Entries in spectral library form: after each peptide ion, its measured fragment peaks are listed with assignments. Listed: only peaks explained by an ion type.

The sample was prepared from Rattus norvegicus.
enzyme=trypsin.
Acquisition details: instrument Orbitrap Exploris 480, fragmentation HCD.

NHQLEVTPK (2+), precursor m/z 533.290
[
(822.412 13) = b7
(814.464 43) = y7
(805.392 11) = b7-NH3
(804.399 13) = b7-H2O
(797.438 16) = y7-NH3
(796.455 7) = y7-H2O
(721.363 15) = b6
(704.340 7) = b6-NH3
(686.410 21) = y6
(622.291 21) = b5
(605.272 10) = b5-NH3
(573.324 7) = y5
(524.776 52) = parent-NH3(2+)
(524.278 7) = parent-H2O(2+)
(493.253 10) = b4
(476.270 31) = y8(2+)
(444.283 6) = y4
(380.167 16) = b3
(363.139 10) = b3-NH3
(362.158 4) = b3-H2O
(345.213 17) = y3
(252.109 77) = b2
(244.166 100) = y2
(235.082 33) = b2-NH3
(226.155 16) = y2-H2O
(224.114 9) = a2
(201.124 5) = int. VT
(147.113 22) = y1
(130.086 5) = y1-NH3
(129.102 24) = y1-H2O
(110.071 23) = immonium H
]
Probability correct: 99%

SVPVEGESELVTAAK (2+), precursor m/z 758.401
[
(1329.689 12) = y13
(1232.639 10) = y12
(1133.568 44) = y11
(1115.562 4) = y11-H2O
(1004.526 23) = y10
(947.503 4) = y9
(818.462 9) = y8
(731.435 3) = y7
(665.348 100) = y13(2+)
(656.343 4) = y13-H2O(2+)
(616.823 1) = y12(2+)
(602.389 3) = y6
(599.268 1) = int. PVEGES
(512.237 6) = int. PVEGE
(489.304 2) = y5
(390.235 8) = y4
(326.171 13) = int. PVE
(289.187 3) = y3
(284.160 3) = b3
(218.150 4) = y2
(197.128 26) = int. VP
(187.107 7) = b2
(169.134 32) = int. VP-CO
(159.113 18) = a2
(147.113 3) = y1
(129.102 2) = y1-H2O
]
Probability correct: 99%

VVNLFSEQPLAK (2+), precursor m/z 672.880
[
(1146.613 48) = y10
(1032.576 21) = y9
(919.488 100) = y8
(772.419 69) = y7
(685.393 11) = y6
(556.344 9) = y5
(428.286 41) = y4
(375.203 10) = int. NLF
(355.162 7) = int. EQP
(327.204 7) = int. VNL
(313.187 71) = b3
(282.181 13) = int. PLA
(228.134 18) = int. NL
(218.150 13) = y2
(214.119 14) = int. VN
(201.123 96) = y2-NH3
(200.139 35) = y2-H2O
(199.144 41) = b2
(171.149 66) = a2
(147.113 21) = y1
(130.087 7) = y1-NH3
(129.102 9) = y1-H2O
(120.081 24) = immonium F
]
Probability correct: 99%

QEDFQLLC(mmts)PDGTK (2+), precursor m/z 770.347
[
(1411.630 7) = y12
(1282.581 31) = y11
(1217.500 7) = b10-H2O
(1167.550 18) = y10
(1020.485 26) = y9
(1005.423 9) = b8-H2O
(1003.458 25) = y9-NH3
(1002.478 5) = y9-H2O
(892.426 71) = y8
(874.424 5) = b7
(856.422 13) = b7-H2O
(779.343 81) = y7
(744.322 23) = b6-NH3
(743.333 12) = b6-H2O
(666.258 100) = y6
(633.276 4) = y11-NH3(2+)
(631.238 24) = b5-NH3
(630.250 12) = b5-H2O
(517.261 88) = y5
(503.177 30) = b4-NH3
(502.196 11) = b4-H2O
(501.736 4) = y9-H2O(2+)
(499.250 9) = y5-H2O
(391.160 12) = int. DFQ
(373.135 17) = b3
(356.109 26) = b3-NH3
(355.125 17) = b3-H2O
(305.182 36) = y3
(276.133 15) = int. FQ
(258.109 18) = b2
(248.161 5) = y2
(242.149 3) = int. QL
(241.082 15) = b2-NH3
(240.098 13) = b2-H2O
(230.113 22) = a2
(214.155 3) = int. QL-CO
(213.087 7) = int. PD
(147.113 12) = y1
(130.086 5) = y1-NH3
(129.103 7) = y1-H2O
(120.081 68) = immonium F
]
Probability correct: 99%

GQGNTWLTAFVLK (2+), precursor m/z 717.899
[
(1249.696 32) = y11
(1078.629 12) = y9
(977.588 26) = y8
(791.506 31) = y7
(678.420 25) = y6
(626.272 15) = b6-H2O
(260.196 14) = y2
(186.087 30) = b2
(169.061 16) = b2-NH3
(147.113 30) = y1
(130.086 15) = y1-NH3
(129.102 33) = y1-H2O
(120.081 100) = immonium F
]
Probability correct: 90%